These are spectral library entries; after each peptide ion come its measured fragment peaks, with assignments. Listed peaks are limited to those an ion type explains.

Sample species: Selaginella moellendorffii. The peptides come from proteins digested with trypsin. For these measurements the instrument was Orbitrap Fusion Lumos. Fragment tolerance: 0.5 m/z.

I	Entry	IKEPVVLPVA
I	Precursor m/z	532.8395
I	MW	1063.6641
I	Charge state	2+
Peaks
- 286.25   2881 <y3>
- 399.40   4428 <y4>
- 400.35   1025 <y4 M+1>
- 476.40   1502 <y9^2>
- 488.64   6219 <b9^2>
- 498.42   1252 <y5>
- 523.73   7586 <precursor-18^2>
- 567.56   1004 <b5>
- 666.59   6927 <b6>
- 667.57   2063 <b6 M+1>
- 694.62   1236 <y7>
- 779.67   10000 <b7>
- 780.70   3106 <b7 M+1>
- 823.62   6564 <y8>
- 824.63   1158 <y8 M+1>
//
Posterior probability: 99%

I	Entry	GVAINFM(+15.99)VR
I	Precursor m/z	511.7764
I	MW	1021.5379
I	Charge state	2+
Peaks
- 175.20   384 <y1>
- 228.21   1404 <b3>
- 341.29   1691 <b4>
- 398.42   1245 <y6^2>
- 421.42   1320 <y3>
- 433.97   6577 <y7^2>
- 438.46   921 <b5-17>
- 455.41   866 <b5>
- 503.23   8799 <precursor-18^2>
- 568.48   3115 <y4>
- 569.44   955 <y4 M+1>
- 585.52   898 <b6-17>
- 586.48   414 <b6-17 M+1>
- 602.51   490 <b6>
- 682.53   10000 <y5>
- 683.52   3381 <y5 M+1>
- 732.54   547 <b7-17>
- 749.55   635 <b7>
- 795.61   3396 <y6>
- 796.59   1316 <y6 M+1>
- 848.63   912 <b8>
- 866.65   2942 <y7>
- 867.66   1294 <y7 M+1>
//
Posterior probability: 99%

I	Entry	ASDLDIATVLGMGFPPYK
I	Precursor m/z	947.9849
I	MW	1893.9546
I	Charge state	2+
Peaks
- 504.46   7007 <y4>
- 505.48   989 <y4 M+1>
- 597.59   901 <b6-18>
- 615.51   1016 <b6>
- 651.49   1479 <y5>
- 686.56   915 <b7>
- 708.60   1898 <y6>
- 769.67   802 <b8-18>
- 787.66   754 <b8>
- 839.72   2529 <y7>
- 840.79   1055 <y7 M+1>
- 868.70   4451 <b9-18>
- 869.66   1110 <b9-18 M+1>
- 886.67   2502 <b9>
- 896.68   10000 <y8>
- 897.67   2205 <y8 M+1>
- 981.79   2703 <b10-18>
- 982.83   948 <b10-18 M+1>
- 999.78   2671 <b10>
- 1009.77   7759 <y9>
- 1010.79   2347 <y9 M+1>
- 1056.91   1322 <b11>
- 1108.86   2026 <y10>
- 1109.82   1005 <y10 M+1>
- 1169.87   1122 <b12-18>
- 1187.86   1311 <b12>
- 1209.93   2888 <y11>
- 1210.95   1407 <y11 M+1>
- 1226.86   1233 <b13-18>
- 1244.90   1733 <b13>
- 1280.95   3357 <y12>
- 1281.93   1847 <y12 M+1>
- 1373.98   3926 <b14-18>
- 1374.93   1242 <b14-18 M+1>
- 1391.95   9067 <b14>
- 1392.95   3210 <b14 M+1>
- 1393.95   895 <y13>
- 1749.19   1250 <b17>
//
Posterior probability: 99%

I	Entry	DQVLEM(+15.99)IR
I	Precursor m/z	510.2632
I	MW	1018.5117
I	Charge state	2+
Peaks
- 175.23   296 <y1>
- 226.19   365 <b2-18>
- 227.20   573 <b2-17>
- 244.16   3708 <b2>
- 288.32   467 <y2>
- 325.21   362 <b3-18>
- 343.27   3213 <b3>
- 388.87   603 <y6^2>
- 435.40   1023 <y3>
- 456.39   1743 <b4>
- 457.38   328 <b4 M+1>
- 501.59   3975 <precursor-18^2>
- 564.41   4622 <y4>
- 565.45   972 <y4 M+1>
- 585.42   739 <b5>
- 677.54   10000 <y5>
- 678.52   3887 <y5 M+1>
- 732.49   498 <b6>
- 776.61   8691 <y6>
- 777.58   3484 <y6 M+1>
- 827.60   296 <b7-18>
- 845.61   1401 <b7>
- 846.61   654 <b7 M+1>
//
Posterior probability: 99%